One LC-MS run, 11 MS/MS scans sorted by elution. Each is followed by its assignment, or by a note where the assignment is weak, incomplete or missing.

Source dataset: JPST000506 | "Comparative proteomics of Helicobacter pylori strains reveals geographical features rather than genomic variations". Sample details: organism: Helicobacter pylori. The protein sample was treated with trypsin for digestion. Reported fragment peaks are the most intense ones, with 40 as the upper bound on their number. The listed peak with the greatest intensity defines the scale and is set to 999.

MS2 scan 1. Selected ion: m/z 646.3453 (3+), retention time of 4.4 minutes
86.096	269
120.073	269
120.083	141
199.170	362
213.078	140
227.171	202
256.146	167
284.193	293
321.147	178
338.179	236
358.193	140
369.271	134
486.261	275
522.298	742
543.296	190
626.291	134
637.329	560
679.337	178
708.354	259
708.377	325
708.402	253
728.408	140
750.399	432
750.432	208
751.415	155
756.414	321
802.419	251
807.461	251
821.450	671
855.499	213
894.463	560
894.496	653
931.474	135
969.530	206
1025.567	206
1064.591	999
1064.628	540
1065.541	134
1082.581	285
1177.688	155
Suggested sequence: VLIC(cam)GVGGVGGFALDALYR - 90%
Mass error: -5.1 ppm; Residues whose order the peaks leave open: V1-G5, V6-G8, A13-L14, A16-L17, Y18-R19
Annotated peaks: y2 (338.179), y4 (522.298), y5 (637.329), y7 (821.450), y10 (1082.581), b5 (543.296), b8 (756.414), b11 (969.530), y10-NH3 (1065.541), b10-H2O (894.496), a8 (728.408), Imm-L/I (86.096), Imm-F (120.083)

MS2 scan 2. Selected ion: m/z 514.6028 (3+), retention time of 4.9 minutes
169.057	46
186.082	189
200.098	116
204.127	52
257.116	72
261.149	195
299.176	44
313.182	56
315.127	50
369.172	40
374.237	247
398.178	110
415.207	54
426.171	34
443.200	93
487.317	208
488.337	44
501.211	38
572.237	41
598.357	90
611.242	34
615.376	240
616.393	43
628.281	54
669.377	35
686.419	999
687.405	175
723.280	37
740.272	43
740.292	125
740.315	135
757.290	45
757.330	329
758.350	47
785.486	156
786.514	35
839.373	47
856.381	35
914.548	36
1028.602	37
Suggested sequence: ANAWANEVAQILGGK - 99%
Mass error: -8.6 ppm; From protein: Alanine--tRNA ligase (alaS, Q9ZJY5); Residues whose order the peaks leave open: A1-W4, A5-N6, G13-K15
Annotated peaks: y3 (261.149), y4 (374.237), y5 (487.317), y6 (615.376), y7 (686.419), y8 (785.486), y9 (914.548), b4 (443.200), b6 (628.281), b7 (757.330), b8 (856.381), y6-NH3 (598.357), y7-NH3 (669.377), b2-NH3 (169.057), b4-NH3 (426.171), b6-NH3 (611.242), b7-NH3 (740.292), b8-NH3 (839.373), a4 (415.207), internal-AQI (313.182), internal-ANE (315.127)

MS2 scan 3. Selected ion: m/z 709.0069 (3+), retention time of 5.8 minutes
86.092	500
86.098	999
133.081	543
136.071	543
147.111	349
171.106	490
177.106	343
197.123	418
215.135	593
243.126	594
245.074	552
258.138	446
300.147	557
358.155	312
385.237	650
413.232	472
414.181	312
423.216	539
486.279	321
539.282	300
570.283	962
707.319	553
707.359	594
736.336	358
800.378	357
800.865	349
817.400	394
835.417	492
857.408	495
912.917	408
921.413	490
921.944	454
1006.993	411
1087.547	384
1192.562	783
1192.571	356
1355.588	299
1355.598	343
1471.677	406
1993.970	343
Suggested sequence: LGIEIEDYDELQHFFEK - 50%; else IGIEIEDYDELQHFFEK - 50%
The sequence fits with Ile and with Leu.
Annotated peaks, taking the likeliest candidate: y1 (147.111), y3 (423.216), y4 (570.283), y5 (707.359), y6 (835.417), y8^2+ (539.282), y9 (1192.562), y14^2+ (921.413), b4 (413.232), y6-H2O (817.400), y14-NH3^2+ (912.917), Imm-L/I (86.098)

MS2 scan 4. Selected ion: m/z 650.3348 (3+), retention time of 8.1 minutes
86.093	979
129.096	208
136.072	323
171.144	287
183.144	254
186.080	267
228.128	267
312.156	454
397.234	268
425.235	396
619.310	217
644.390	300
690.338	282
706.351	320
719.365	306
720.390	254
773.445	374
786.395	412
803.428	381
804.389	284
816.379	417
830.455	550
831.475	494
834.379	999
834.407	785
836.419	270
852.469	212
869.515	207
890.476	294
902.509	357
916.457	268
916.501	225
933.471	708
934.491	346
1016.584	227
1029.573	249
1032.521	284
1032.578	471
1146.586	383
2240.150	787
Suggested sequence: GQYDLILNVVDSTNLER - 90%
Mass error: -3.9 ppm; From protein: Fe(2+) transporter FeoB (feoB, O25396); Residues whose order the peaks leave open: G1-I6, S12-R17
Annotated peaks: y6 (719.365), y7 (834.407), y8 (933.471), y9 (1032.521), y10 (1146.586), b6 (690.338), b7 (803.428), y7-H2O (816.379), b7-NH3 (786.395)

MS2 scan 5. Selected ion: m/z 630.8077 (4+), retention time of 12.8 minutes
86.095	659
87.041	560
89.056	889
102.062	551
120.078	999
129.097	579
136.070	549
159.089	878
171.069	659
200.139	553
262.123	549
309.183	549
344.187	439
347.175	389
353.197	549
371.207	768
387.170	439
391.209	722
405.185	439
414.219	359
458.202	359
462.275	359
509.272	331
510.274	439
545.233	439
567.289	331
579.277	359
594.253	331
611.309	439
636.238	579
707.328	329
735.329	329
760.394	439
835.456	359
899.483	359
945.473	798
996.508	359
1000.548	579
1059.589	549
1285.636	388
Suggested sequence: EFQAC(cam)VSWNINLLDSLTHASSK - 60%
Annotated peaks: y9 (945.473), y11^3+ (391.209), b3 (405.185), b5 (636.238), b3-H2O (387.170), b4-H2O (458.202), Imm-L/I (86.095), Imm-W (159.089)

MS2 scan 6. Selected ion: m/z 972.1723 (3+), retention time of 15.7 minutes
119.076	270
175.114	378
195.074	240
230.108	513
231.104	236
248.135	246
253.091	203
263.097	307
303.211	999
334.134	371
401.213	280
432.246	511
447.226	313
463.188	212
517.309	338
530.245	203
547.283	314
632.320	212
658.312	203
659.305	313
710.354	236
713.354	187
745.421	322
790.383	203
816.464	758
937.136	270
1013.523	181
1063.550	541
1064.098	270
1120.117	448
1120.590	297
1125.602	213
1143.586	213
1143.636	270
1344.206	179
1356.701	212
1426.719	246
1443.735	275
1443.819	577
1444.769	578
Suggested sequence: TQFDALIGNANNLVSNVNNVALDVDKR - 90%
Mass error: +0.2 ppm; Residues whose order the peaks leave open: T1-I7, G8-V14, N16-V20, L22-D23, V24-D25, K26-R27
Annotated peaks: y2 (303.211), y4 (517.309), y6 (745.421), y7 (816.464), y12 (1356.701), y13 (1443.735), y20^2+ (1063.550), y3-NH3 (401.213), y10-H2O (1125.602), y13-NH3 (1426.719), b6-H2O (658.312), b6-NH3 (659.305), b10-H2O (1013.523), internal-FDAL (447.226)

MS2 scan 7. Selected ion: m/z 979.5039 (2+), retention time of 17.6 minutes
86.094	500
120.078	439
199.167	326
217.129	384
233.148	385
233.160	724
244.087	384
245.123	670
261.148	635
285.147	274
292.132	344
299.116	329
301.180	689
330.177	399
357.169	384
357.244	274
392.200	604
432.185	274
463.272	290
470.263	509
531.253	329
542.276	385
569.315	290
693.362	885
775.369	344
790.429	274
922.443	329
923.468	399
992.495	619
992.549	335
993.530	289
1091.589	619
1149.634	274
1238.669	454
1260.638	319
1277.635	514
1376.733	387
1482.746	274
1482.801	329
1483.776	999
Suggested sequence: FLSQPFFVAEVFTGSPGK - 60%
Annotated peaks: y7 (693.362), y10 (992.495), y11 (1091.589), y14 (1482.746), b3-H2O (330.177), Imm-L/I (86.094), Imm-F (120.078)

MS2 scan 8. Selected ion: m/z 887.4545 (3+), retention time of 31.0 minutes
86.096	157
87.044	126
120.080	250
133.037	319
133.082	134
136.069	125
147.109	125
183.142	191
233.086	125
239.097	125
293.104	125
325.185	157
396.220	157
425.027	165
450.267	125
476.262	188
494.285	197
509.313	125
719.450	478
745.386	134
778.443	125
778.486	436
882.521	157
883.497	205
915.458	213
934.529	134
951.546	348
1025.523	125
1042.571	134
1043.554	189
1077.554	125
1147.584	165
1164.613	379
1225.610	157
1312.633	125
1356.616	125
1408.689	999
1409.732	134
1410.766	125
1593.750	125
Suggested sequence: IPLNAPIYC(cam)PLPSFYYEQSLFK - 60%
Annotated peaks: y11 (1408.689), y20^2+ (1225.610), b5 (509.313), b7 (719.450), b8 (882.521), b9-NH3 (1025.523), Imm-L/I (86.096), Imm-F (120.080)

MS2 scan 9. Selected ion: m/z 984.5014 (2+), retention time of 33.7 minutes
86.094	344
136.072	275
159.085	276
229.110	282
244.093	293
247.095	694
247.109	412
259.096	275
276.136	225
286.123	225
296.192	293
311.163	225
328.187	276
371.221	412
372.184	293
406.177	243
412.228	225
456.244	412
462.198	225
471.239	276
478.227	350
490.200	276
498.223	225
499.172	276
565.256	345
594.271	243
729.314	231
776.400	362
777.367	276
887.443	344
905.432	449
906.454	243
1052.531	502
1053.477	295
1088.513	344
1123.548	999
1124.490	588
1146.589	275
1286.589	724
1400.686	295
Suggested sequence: GAVVELLYAFESGNEEIK - 60%
Annotated peaks: y8 (905.432), y10 (1123.548), y11 (1286.589), b5 (456.244), internal-VVE (328.187), Imm-L/I (86.094)

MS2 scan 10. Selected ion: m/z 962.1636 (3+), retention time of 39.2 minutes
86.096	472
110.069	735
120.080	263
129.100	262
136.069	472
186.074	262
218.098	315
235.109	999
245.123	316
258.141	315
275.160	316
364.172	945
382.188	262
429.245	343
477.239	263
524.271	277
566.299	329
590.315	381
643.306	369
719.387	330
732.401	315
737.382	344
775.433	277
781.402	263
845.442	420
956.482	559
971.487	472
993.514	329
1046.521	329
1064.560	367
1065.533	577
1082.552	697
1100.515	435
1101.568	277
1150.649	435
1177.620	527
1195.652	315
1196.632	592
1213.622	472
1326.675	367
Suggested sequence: HPFIAINMSAIPEHLLESELFGYQK - 90%
Mass error: +2.1 ppm; From protein: Transcriptional regulatory protein FlgR (flgR, O25408); Residues whose order the peaks leave open: H1-F3, I4-A5, I6-N7, M8-A10, P12-H14, S18-E19, L20-K25
Annotated peaks: y8 (971.487), y9 (1100.515), y10 (1213.622), y11 (1326.675), y14^2+ (845.442), y18^2+ (1046.521), b3 (382.188), b5 (566.299), b10 (1082.552), b11 (1195.652), b19^2+ (1065.533), y2-NH3 (258.141), y8-H2O^2+ (477.239), b3-H2O (364.172), b7-H2O (775.433), b9-H2O (993.514), b11-H2O (1177.620), parent-NH3^3+ (956.482), Imm-L/I (86.096), Imm-H (110.069), Imm-F (120.080)

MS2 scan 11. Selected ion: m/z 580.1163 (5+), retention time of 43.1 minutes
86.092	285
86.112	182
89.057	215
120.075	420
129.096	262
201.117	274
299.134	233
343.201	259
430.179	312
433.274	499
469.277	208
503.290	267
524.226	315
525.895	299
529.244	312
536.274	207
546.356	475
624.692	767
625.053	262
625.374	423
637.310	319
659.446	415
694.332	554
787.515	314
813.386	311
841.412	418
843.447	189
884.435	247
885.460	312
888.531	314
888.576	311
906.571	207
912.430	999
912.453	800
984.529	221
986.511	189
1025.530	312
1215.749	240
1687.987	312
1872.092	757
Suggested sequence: TGGNHGIGFAIPSNMVKDIVTQLIKTGK - 90%
Mass error: -6.5 ppm; Residues whose order the peaks leave open: T1-G6, P12-S13, N14-K17, D18-V20, K25-K28
Annotated peaks: y4 (433.274), y5 (546.356), y6 (659.446), y7 (787.515), y8 (888.576), y11 (1215.749), y15 (1687.987), y17 (1872.092), y17^3+ (624.692), b6 (524.226), b7 (637.310), b8 (694.332), b9 (841.412), b10 (912.430), b11 (1025.530), internal-VKD (343.201), internal-PSNM (430.179), internal-PSNMV (529.244)